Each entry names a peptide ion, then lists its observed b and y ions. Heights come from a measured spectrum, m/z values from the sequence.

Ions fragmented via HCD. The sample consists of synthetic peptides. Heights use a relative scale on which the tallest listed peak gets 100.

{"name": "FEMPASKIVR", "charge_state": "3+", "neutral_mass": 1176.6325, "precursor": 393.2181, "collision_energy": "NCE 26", "masses": [385.748, 770.488, 451.268, 673.436, 602.398, 277.118, 515.789, 387.271, 337.221, 175.119, 274.187, 515.366, 301.703, 408.159, 505.212], "heights": [100, 38, 37, 19, 18, 16, 10, 10, 6, 6, 4, 4, 2, 1, 1], "annotation": ["y7(2+)", "y7", "y8(2+)", "y6", "y5", "b2", "y9(2+)", "y3", "y6(2+)", "y1", "y2", "y4", "y5(2+)", "b3", "b4"]}

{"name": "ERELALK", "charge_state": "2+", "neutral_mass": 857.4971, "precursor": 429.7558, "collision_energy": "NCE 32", "masses": [599.315, 147.113, 712.399, 528.278, 260.197, 415.194, 365.235, 286.151, 331.234, 573.361, 300.161, 444.318], "heights": [100, 81, 49, 18, 15, 7, 7, 5, 4, 4, 2, 2], "annotation": ["b5", "y1", "b6", "b4", "y2", "b3", "y6(2+)", "b2", "y3", "y5", "b5(2+)", "y4"]}

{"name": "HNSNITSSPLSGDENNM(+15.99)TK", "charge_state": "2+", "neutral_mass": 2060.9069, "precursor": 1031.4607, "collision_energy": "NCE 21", "masses": [1221.542, 841.380, 962.931, 566.268, 252.109, 752.324, 1496.653, 1051.517, 1810.812, 1308.574, 924.373, 1310.597, 1011.405, 667.316, 1138.549, 754.348, 958.408, 1395.606, 248.160], "heights": [100, 82, 77, 70, 67, 57, 48, 44, 42, 36, 33, 33, 33, 28, 28, 27, 22, 21, 15], "annotation": ["y11", "b8", "y18(2+)", "b5", "b2", "y6", "y14", "b10", "y17", "y12", "y8", "b13", "y9", "b6", "b11", "b7", "b18(2+)", "y13", "y2"]}

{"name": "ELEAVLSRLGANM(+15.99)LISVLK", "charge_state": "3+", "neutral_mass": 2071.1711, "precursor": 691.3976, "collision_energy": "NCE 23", "masses": [765.955, 709.413, 815.490, 915.529, 851.008, 243.134, 665.897, 542.282, 443.214, 372.177, 446.297, 1061.602, 655.366, 467.276, 700.864, 147.113, 587.847, 819.501, 933.544, 898.499, 502.794, 559.381, 672.465, 260.197, 449.753, 813.948, 531.305, 534.806, 1004.581, 627.346, 359.265], "heights": [100, 45, 42, 37, 34, 11, 10, 9, 7, 6, 5, 4, 4, 4, 3, 3, 3, 3, 3, 3, 3, 2, 2, 2, 2, 2, 1, 1, 1, 1, 1], "annotation": ["y14(2+)", "y13(2+)", "y15(2+)", "y17(2+)", "y16(2+)", "b2", "y12(2+)", "b5", "b4", "b3", "y4", "y10", "b6", "y8(2+)", "b13(2+)", "y1", "y11(2+)", "y7", "y8", "b8", "y9(2+)", "y5", "y6", "y2", "b8(2+)", "b15(2+)", "y10(2+)", "b10(2+)", "y9", "b12(2+)", "y3"]}

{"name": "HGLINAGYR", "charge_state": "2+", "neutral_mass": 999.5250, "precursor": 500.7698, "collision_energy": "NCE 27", "masses": [863.473, 195.088, 806.452, 693.368, 308.172, 580.284, 421.256, 175.119, 466.241, 395.204, 535.299, 663.357, 606.336, 826.421, 338.182, 303.672, 332.182, 347.188, 432.240], "heights": [100, 85, 42, 39, 39, 30, 16, 11, 8, 6, 4, 4, 3, 3, 1, 1, 1, 1, 1], "annotation": ["y8", "b2", "y7", "y6", "b3", "y5", "b4", "y1", "y4", "y3", "b5", "b7", "b6", "b8", "y2", "b6(2+)", "b7(2+)", "y6(2+)", "y8(2+)"]}

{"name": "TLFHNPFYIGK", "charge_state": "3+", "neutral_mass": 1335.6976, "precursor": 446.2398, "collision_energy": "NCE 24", "masses": [561.790, 480.282, 618.332, 838.446, 724.403, 488.256, 215.139, 204.134, 362.705, 613.309, 317.218, 627.350, 307.158, 147.113, 857.430, 710.362, 499.266, 355.685, 1020.494, 975.505, 419.727, 240.644, 429.219, 510.751, 250.137, 362.207, 159.113], "heights": [100, 27, 20, 17, 17, 14, 14, 11, 10, 9, 8, 4, 3, 2, 2, 2, 2, 2, 1, 1, 1, 1, 1, 1, 1, 1, 1], "annotation": ["y9(2+)", "y4", "y10(2+)", "y7", "y6", "y8(2+)", "b2", "y2", "y6(2+)", "b5", "y3", "y5", "b5(2+)", "y1", "b7", "b6", "b4", "b6(2+)", "b8", "y8", "y7(2+)", "y4(2+)", "b7(2+)", "b8(2+)", "b4(2+)", "b3", "y3(2+)"]}

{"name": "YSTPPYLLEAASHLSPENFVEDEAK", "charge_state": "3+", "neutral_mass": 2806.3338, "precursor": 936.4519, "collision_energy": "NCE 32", "masses": [1177.537, 1264.569, 1228.603, 1180.076, 591.262, 218.150, 1377.653, 462.219, 993.476, 1131.550, 589.272, 251.103, 690.330, 347.193, 1050.018, 837.399, 951.442, 147.113, 1601.744, 1514.712, 872.413, 757.860, 1279.126, 1672.781, 1743.818, 801.376, 632.788, 1322.642, 1872.861, 836.894, 1985.945, 449.203], "heights": [100, 76, 67, 66, 27, 26, 26, 24, 22, 19, 18, 18, 17, 16, 16, 15, 15, 14, 11, 10, 9, 7, 6, 6, 5, 5, 5, 4, 4, 3, 2, 2], "annotation": ["y10", "y11", "y22(2+)", "y21(2+)", "y5", "y2", "y12", "y4", "y18(2+)", "y20(2+)", "y10(2+)", "b2", "y6", "y3", "y19(2+)", "y7", "y8", "y1", "y14", "y13", "y16(2+)", "y13(2+)", "y23(2+)", "y15", "y16", "y14(2+)", "y11(2+)", "y24(2+)", "y17", "y15(2+)", "y18", "b4"]}

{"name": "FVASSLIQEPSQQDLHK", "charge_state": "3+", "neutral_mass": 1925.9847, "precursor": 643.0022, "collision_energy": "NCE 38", "masses": [952.485, 247.144, 147.113, 284.172, 1081.527, 397.256, 476.746, 512.283, 855.432, 640.341, 318.181, 1322.670, 768.400, 605.329], "heights": [100, 65, 49, 27, 22, 18, 18, 17, 16, 15, 10, 8, 7, 6], "annotation": ["y8", "b2", "y1", "y2", "y9", "y3", "y8(2+)", "y4", "y7", "y5", "b3", "y11", "y6", "b6"]}

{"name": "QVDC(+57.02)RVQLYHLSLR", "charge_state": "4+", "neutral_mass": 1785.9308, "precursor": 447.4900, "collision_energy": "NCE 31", "masses": [482.266, 488.319, 520.609, 375.235, 625.378, 313.193, 788.441, 175.119, 428.923, 553.631, 394.724, 659.293, 451.266, 330.150, 901.525, 288.203, 780.409, 722.896, 228.134, 244.663, 564.830, 758.361, 343.161, 379.684], "heights": [100, 95, 93, 66, 56, 50, 19, 15, 13, 12, 10, 10, 8, 6, 5, 5, 4, 3, 3, 3, 3, 3, 1, 1], "annotation": ["y11(3+)", "y4", "y12(3+)", "y3", "y5", "y5(2+)", "y6", "y1", "y10(3+)", "y13(3+)", "y6(2+)", "b5", "y7(2+)", "b5(2+)", "y7", "y2", "y12(2+)", "y11(2+)", "b2", "y4(2+)", "y9(2+)", "b6", "b3", "b6(2+)"]}

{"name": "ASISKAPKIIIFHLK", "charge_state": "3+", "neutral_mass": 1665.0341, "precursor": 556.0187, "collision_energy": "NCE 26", "masses": [697.948, 770.492, 754.490, 657.408, 544.324, 448.782, 442.292, 558.325, 159.076, 783.472, 798.006, 883.576, 760.472, 654.432, 505.324, 590.384, 385.750, 147.113, 703.930, 554.866, 260.197, 487.287, 896.556, 359.193, 397.256, 392.240, 1108.724, 561.866, 272.160, 329.208, 1009.640, 506.339], "heights": [100, 71, 68, 63, 34, 33, 32, 25, 25, 22, 21, 19, 18, 18, 17, 17, 14, 14, 13, 11, 11, 9, 9, 8, 7, 5, 4, 3, 3, 3, 2, 2], "annotation": ["y12(2+)", "y6", "y13(2+)", "y5", "y4", "b9(2+)", "y7(2+)", "b6", "b2", "b8", "y14(2+)", "y7", "b14(2+)", "y11(2+)", "b10(2+)", "y10(2+)", "y6(2+)", "y1", "b13(2+)", "y9(2+)", "y2", "b5", "b9", "b4", "y3", "b8(2+)", "y9", "b11(2+)", "b3", "y5(2+)", "b10", "y8(2+)"]}

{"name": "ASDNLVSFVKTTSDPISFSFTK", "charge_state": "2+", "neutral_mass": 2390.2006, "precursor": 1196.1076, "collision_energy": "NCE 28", "masses": [926.498, 1465.717, 1458.747, 501.230, 1330.652, 482.261, 716.361, 600.299, 1791.916, 1557.816, 896.462, 1059.560, 388.146, 1704.884, 1229.605, 395.229, 1041.525, 248.160, 834.399, 933.468, 629.329, 1162.610, 945.996], "heights": [100, 50, 36, 34, 31, 25, 23, 21, 19, 17, 17, 15, 15, 14, 13, 13, 12, 11, 11, 10, 10, 10, 9], "annotation": ["y8", "b14", "y13", "b5", "y12", "y4", "y6", "b6", "y16", "y14", "y16(2+)", "y19(2+)", "b4", "y15", "y11", "y3", "y9", "y2", "b8", "b9", "y5", "b11", "y17(2+)"]}